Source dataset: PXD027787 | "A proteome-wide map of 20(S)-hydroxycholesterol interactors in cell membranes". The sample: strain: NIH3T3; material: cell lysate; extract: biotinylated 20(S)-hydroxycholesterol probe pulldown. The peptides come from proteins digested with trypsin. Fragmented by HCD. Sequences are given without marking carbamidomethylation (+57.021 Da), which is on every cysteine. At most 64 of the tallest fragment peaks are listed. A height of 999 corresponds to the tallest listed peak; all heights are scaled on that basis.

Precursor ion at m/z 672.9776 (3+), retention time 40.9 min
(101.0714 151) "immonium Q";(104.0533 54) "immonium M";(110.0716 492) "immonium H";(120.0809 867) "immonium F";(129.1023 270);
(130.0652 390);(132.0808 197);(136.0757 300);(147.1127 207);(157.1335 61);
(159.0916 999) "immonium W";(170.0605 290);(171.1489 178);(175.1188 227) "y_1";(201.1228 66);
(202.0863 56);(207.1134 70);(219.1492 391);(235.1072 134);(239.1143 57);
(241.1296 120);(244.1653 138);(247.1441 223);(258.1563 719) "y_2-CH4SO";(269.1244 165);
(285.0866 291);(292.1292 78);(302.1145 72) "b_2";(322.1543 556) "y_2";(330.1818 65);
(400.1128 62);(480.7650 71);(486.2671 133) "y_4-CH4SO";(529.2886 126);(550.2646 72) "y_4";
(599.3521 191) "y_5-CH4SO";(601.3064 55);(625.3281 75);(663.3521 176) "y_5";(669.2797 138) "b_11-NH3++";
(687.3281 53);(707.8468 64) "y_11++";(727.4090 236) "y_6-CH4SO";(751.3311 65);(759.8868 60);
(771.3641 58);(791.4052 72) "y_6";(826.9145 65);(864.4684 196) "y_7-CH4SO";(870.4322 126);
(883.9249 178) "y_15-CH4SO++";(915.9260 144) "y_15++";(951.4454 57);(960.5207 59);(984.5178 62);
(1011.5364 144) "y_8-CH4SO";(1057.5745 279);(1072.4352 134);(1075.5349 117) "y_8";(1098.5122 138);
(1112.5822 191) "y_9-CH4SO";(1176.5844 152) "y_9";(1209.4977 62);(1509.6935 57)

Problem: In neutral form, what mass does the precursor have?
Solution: From (m/z − 1.00728) × 3 we get 2015.911 Da.

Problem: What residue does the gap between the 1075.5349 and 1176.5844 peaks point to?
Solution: Between the peaks lies a gap of 101.0495, matching threonine (T), for which the residue mass is 101.0477.

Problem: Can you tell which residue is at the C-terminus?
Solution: Arginine, R.

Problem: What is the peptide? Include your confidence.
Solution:
* WDDSVTHTFHQLLDM[Oxidation]R: very high, 99%

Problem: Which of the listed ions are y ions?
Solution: y1, y2, y4, y5, y6, y8, y9, y11 and y15.

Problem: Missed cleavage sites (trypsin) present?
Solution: No, none.